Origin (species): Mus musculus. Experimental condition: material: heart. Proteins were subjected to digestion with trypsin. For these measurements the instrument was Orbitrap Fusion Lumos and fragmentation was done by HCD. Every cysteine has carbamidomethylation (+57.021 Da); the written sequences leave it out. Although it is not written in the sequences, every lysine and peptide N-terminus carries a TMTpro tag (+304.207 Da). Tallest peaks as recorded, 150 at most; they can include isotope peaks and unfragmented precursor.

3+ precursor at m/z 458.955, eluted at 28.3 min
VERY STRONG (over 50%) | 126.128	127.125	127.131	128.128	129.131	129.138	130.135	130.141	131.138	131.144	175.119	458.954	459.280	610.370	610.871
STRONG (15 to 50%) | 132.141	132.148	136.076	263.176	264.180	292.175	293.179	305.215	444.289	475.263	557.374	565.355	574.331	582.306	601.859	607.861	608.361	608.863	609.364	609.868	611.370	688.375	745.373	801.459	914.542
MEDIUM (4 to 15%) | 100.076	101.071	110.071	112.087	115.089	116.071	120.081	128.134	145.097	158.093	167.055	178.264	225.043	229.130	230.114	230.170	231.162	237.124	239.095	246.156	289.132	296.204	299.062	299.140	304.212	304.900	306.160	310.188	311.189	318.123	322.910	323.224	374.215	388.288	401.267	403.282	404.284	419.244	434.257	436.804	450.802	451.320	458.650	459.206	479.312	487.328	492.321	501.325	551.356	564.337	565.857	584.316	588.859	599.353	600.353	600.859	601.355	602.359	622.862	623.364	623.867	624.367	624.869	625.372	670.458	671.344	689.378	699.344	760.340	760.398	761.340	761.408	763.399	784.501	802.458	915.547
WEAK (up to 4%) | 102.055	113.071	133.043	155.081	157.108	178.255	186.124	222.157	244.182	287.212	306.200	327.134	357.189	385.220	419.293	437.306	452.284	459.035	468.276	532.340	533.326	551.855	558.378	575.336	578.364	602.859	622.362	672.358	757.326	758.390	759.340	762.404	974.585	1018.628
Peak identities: 175.119: y1; 246.156: y2; 374.215: y3; 475.263: y4; 574.331: y5; 688.375: y6; 801.459: y7; 914.542: y8; 231.162: b1^2+; 401.267: b4^2+; 450.802: b5^2+; 501.325: b6^2+; 565.355: b7^2+; 157.108: y1-H2O; 158.093: y1-NH3; 229.130: y2-NH3; 357.189: y3-NH3; 671.344: y6-NH3; 557.374: b2-NH3; 670.458: b3-NH3; 784.501: b4-NH3; 492.321: b6-H2O^2+; 458.954: p^3+; 101.071: Q immonium; 112.087: R-NH3 immonium; 305.215: intact tag; 126.128: reporter; 127.125: reporter; 127.131: reporter; 128.128: reporter; 128.134: reporter; 129.131: reporter; 129.138: reporter; 130.135: reporter; 130.141: reporter; 131.138: reporter; 131.144: reporter; 132.141: reporter; 132.148: reporter; 558.378: b2-NH3 isotope; 565.857: b7^2+ isotope; 575.336: y5 isotope; 689.378: y6 isotope; 802.458: y7 isotope; 915.547: y8 isotope
Rank 1: RILNVTQAR
Assignment confidence: near certain
PTMs: only the fixed ones
Calculated mass: 1373.8428 Da
Intensity explained: 53%
Organism: Mus musculus
Measured neutral mass: 1373.843 Da
Residues whose order the peaks leave open: none